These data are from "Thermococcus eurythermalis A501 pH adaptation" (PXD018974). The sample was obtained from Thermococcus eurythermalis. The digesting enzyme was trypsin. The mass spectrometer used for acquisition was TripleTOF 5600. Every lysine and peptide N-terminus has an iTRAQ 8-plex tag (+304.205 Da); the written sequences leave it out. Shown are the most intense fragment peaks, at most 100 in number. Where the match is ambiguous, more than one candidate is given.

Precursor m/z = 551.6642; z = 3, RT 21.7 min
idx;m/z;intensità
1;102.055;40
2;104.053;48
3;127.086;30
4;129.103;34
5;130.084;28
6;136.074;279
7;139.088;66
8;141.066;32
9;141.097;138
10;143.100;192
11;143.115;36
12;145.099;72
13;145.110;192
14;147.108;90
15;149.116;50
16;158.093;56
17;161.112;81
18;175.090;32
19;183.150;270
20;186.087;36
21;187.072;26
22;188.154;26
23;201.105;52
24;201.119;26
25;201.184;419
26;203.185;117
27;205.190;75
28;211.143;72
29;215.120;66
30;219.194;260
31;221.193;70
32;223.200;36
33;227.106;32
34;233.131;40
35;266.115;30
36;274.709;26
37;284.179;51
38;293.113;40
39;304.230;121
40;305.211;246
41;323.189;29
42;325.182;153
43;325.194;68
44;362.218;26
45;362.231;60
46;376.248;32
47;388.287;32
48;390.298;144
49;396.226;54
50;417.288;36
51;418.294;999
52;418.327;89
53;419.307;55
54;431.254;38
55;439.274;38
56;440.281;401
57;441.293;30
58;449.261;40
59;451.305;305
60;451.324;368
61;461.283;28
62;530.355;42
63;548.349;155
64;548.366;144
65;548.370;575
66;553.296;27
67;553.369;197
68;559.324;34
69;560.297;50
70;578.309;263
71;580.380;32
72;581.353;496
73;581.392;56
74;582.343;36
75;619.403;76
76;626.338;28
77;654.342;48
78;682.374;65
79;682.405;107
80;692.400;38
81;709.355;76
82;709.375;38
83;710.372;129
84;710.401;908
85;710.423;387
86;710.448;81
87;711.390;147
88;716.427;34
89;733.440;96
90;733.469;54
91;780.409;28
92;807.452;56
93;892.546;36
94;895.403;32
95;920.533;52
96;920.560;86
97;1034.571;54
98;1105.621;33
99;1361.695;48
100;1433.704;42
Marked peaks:
y1 +K 451.324
y2 +P 548.370
y3 +A 619.403
y4 +N 733.440
b1 +L 418.294
b2 +Y 581.353
b3 +E 710.401
b4 +P 807.452
b5 +I 920.533
b6 +N 1034.571
b7 +A 1105.621
y2-H2O 530.355
y4-NH3 716.427
b3-H2O 692.400
a1 390.298
a2 553.369
a3 682.405
a5 892.546
internal PIN 325.182
internal PINA 396.226
E immonium 102.055
Y immonium 136.074
whole tag 305.211
Possible peptides:
1) LYEPINAPK, secure
Calculated mass: 1651.9759 Da | Precursor error: -3.1 ppm | Share of listed intensity explained: 44% | Protein: UDP-glucose 6-dehydrogenase (TEU_03885, A0A097QSS1)